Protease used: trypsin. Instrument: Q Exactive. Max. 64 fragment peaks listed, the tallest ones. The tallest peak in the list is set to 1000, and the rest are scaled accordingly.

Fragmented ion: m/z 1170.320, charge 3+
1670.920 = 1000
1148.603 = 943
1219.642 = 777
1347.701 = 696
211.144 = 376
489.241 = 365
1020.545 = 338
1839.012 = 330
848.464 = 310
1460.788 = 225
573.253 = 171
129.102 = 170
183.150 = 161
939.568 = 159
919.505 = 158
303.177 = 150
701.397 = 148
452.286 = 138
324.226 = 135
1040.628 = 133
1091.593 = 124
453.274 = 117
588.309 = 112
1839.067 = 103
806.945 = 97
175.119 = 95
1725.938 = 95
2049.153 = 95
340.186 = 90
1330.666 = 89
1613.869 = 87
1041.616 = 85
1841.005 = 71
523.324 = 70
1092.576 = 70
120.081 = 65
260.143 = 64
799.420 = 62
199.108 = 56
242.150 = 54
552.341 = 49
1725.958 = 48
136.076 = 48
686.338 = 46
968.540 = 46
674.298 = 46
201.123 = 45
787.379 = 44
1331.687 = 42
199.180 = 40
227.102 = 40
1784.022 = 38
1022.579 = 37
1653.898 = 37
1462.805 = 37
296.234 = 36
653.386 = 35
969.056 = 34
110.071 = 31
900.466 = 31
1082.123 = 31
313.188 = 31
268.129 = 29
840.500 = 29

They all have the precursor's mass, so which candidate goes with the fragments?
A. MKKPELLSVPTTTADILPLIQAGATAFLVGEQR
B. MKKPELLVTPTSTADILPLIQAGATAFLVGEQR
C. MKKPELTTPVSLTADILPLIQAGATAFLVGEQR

Answer: B

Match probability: 98%
Ion assignments: 175.119 y1, 303.177 y2, 489.241 y4, 588.309 y5, 701.397 y6, 848.464 y7, 919.505 y8, 1020.545 y9, 1091.593 y10, 1148.603 y11, 1219.642 y12, 1347.701 y13, 1460.788 y14, 1670.920 y16, 1784.022 y17, 260.143 b2, 840.500 b7, 939.568 b8, 1040.628 b9, 806.945 b15(2+), 1725.938 b16, 1839.012 b17, 968.540 b18(2+), 2049.153 b19, 1330.666 y13-17, 1653.898 y16-17, 183.150 int(LP-28), 199.108 int(TP), 201.123 int(VT), 211.144 int(LP), 227.102 int(PE), 242.150 int(IQ), 313.188 int(IQA), 324.226 int(ILP), 340.186 int(PEL), 452.286 int(PLIQ), 453.274 int(PELL), 523.324 int(PLIQA), 552.341 int(PELLV), 573.253 int(PTSTAD), 653.386 int(PELLVT), 120.081 immonium F